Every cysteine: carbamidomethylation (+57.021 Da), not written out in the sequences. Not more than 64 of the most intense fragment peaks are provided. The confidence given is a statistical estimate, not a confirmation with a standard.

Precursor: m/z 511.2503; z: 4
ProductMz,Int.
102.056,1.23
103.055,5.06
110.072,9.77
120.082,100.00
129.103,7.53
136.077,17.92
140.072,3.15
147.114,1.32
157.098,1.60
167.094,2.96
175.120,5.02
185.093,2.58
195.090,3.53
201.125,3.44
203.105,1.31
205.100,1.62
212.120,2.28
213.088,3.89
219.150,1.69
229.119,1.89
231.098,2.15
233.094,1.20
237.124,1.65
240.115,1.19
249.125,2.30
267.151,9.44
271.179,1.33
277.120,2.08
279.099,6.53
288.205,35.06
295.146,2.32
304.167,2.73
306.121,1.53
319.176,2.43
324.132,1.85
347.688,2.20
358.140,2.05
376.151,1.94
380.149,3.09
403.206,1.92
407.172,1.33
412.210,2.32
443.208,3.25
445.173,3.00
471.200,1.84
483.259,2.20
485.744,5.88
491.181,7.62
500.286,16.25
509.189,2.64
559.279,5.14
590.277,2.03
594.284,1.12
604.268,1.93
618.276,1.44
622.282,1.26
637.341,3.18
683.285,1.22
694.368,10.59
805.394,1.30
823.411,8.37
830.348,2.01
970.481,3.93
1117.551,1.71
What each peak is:
* 102.06 = a1
* 110.07 = imm(H)
* 120.08 = imm(F)
* 129.10 = GV-CO internal
* 136.08 = imm(Y)
* 157.10 = GV internal
* 167.09 = GH-CO internal
* 175.12 = y1
* 195.09 = GH internal
* 201.13 = DL-CO internal
* 203.11 = a2
* 205.10 = FG internal
* 213.09 = b2-H2O
* 229.12 = DL internal
* 231.10 = b2
* 249.13 = FE-CO internal
* 267.15 = FF-CO internal
* 271.18 = y2-NH3
* 277.12 = FE internal
* 279.10 = YD internal
* 288.21 = y2
* 295.15 = FF internal
* 304.17 = FGV internal
* 306.12 = EGH-H2O internal
* 319.18 = y5 2+
* 324.13 = EGH internal
* 347.69 = y6 2+
* 376.15 = b3-H2O
* 380.15 = TYD internal
* 403.21 = y7-H2O 2+
* 407.17 = GHPD internal
* 412.21 = y7 2+
* 471.20 = FEGH internal
* 483.26 = y4-NH3
* 485.74 = y8 2+
* 491.18 = b4-H2O
* 500.29 = y4
* 509.19 = b4
* 559.28 = y9 2+
* 594.28 = a5
* 604.27 = b5-H2O
* 622.28 = b5
* 637.34 = y5
* 694.37 = y6
* 805.39 = y7-H2O
* 823.41 = y7
* 970.48 = y8
* 1117.55 = y9
Putative IDs:
1. ETYDLFGVFFEGHPDLR | confident
Chemical formula: C96H132N22O28 | Calculated mass: 2040.9581 Da | Error: +6.8 ppm | Matched intensity: 90% | Cleavages seen: 11 of 16 | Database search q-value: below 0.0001 | Protein: NADH dehydrogenase [ubiquinone] iron-sulfur protein 3, mitochondrial (ALI1, A0A1D8PJ73) | Protein positions: 177-193 | Order not shown by the fragments: E1-T2, Y3-D4, F6-V8, P14-D15

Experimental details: The material is from Candida albicans. Conditions of this sample: material: isolated mitochondria; extract: FASP trypsin digest. Peptides were produced with trypsin as the protease. Which instrument and fragmentation? LTQ Orbitrap Elite and HCD.